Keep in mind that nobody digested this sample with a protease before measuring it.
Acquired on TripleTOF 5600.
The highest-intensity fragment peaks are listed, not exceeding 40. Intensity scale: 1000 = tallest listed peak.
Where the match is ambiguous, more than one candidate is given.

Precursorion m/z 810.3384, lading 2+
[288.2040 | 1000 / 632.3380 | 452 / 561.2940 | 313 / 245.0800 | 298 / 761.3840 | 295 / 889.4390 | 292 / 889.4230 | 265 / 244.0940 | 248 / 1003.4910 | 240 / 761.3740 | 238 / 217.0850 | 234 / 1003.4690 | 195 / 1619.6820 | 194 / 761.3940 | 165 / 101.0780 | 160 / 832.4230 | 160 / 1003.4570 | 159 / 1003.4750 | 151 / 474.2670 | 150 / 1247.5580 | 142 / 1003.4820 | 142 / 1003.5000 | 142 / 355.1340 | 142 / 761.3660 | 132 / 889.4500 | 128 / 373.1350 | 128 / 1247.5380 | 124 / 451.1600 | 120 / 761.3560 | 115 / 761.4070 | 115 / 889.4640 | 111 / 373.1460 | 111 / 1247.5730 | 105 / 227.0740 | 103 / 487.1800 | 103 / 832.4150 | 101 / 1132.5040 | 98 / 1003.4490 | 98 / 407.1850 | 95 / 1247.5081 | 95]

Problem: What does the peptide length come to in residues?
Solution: The peptide has 15 residues.

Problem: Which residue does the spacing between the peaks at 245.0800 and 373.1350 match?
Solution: The gap comes to 128.0550. The residue that fits is glutamine (Q), residue mass 128.0586.

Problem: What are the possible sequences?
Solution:
1. DEQDENGAEASADLR (prob. 0.99)

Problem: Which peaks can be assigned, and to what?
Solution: 288.2040 (y2); 474.2670 (y4); 561.2940 (y5); 632.3380 (y6); 761.3740 (y7); 832.4150 (y8); 889.4390 (y9); 1003.4820 (y10); 1247.5580 (y12); 245.0800 (b2); 373.1350 (b3); 217.0850 (a2); 1619.6820 (parent); 244.0940 (int(QD)); 487.1800 (int(QDEN))